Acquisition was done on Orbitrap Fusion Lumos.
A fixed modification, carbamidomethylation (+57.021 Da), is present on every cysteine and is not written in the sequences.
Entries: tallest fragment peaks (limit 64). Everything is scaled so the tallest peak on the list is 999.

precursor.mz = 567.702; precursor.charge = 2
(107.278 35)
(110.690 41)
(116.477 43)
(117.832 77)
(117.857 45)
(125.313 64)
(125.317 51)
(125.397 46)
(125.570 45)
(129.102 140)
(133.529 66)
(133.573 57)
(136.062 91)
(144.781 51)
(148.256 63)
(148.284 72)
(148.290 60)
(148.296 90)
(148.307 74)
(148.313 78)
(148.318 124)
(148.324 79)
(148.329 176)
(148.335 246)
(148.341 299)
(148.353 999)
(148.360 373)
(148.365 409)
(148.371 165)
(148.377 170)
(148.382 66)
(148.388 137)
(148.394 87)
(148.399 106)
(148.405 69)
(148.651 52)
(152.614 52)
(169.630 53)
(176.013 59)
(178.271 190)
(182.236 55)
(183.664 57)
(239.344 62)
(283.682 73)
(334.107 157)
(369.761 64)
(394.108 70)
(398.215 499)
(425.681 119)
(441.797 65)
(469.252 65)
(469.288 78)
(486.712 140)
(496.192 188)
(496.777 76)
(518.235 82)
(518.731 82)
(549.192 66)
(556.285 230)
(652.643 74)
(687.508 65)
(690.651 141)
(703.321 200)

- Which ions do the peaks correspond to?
  y4 = 496.192, b3 = 334.107, y4-H3PO4 = 398.215, y5-H3PO4 = 469.252, y6-H3PO4 = 556.285, y7-H3PO4 = 703.321, y8-H3PO4++ = 425.681, prec-H3PO4++ = 518.731

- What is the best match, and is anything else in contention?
  DAM[+15.9949]M[+15.9949]SAPGS[+79.9663]R (confident)

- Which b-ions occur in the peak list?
  b3.

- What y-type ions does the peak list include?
  y4.

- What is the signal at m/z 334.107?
  m/z 334.107, ion b3, the first 3 residues (DAM), charge 1+.